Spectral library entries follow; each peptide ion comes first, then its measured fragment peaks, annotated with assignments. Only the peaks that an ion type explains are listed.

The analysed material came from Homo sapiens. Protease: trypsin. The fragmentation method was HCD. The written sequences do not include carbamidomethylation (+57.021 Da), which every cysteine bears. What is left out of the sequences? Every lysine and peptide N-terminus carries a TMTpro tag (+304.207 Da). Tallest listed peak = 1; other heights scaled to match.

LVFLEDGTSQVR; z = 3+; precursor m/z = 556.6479
517.367|1.00[b2] 664.435|0.94[b3] 120.081|0.83[immonium F] 418.300|0.57[b1] 647.345|0.49[y6] 762.372|0.42[y7]
891.414|0.32[y8] 175.119|0.22[y1] 489.277|0.21[y4] 873.404|0.17[y8-H2O] 636.440|0.13[a3] 390.305|0.13[a1]
777.520|0.12[b4] 590.324|0.11[y5] 744.361|0.09[y7-H2O] 305.215|0.08[cleaved tag] 489.373|0.08[a2] 629.335|0.08[y6-H2O]
274.187|0.07[y2] 233.165|0.07[internal FL-CO] 402.245|0.07[y3] 215.139|0.06[internal LE-CO] 216.098|0.05[internal SQ] 1004.498|0.05[y9]
243.134|0.05[internal LE] 257.160|0.05[y2-NH3] 158.092|0.04[y1-NH3] 749.524|0.03[a4] 630.325|0.03[y6-NH3] 159.076|0.03[internal GT]
472.250|0.03[y4-NH3] 261.159|0.03[internal FL] 572.313|0.03[y5-H2O] 385.219|0.03[y3-NH3] 986.486|0.03[y9-H2O] 315.169|0.02[y6-H2O++]
256.093|0.02[internal DGT-H2O] 274.103|0.02[internal DGT]
Conf.: almost certain

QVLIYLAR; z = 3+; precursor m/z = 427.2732
532.343|1.00[b2] 433.275|0.96[b1] 136.075|0.64[immonium Y] 635.388|0.63[y5] 522.302|0.59[y4] 175.119|0.33[y1]
645.425|0.27[b3] 504.348|0.24[a2] 249.160|0.13[internal IY-CO] 748.474|0.12[y6] 246.156|0.12[y2] 229.129|0.12[y2-NH3]
359.239|0.11[y3] 277.154|0.11[internal IY] 342.214|0.10[y3-NH3] 185.127|0.09[internal LA]
Conf.: almost certain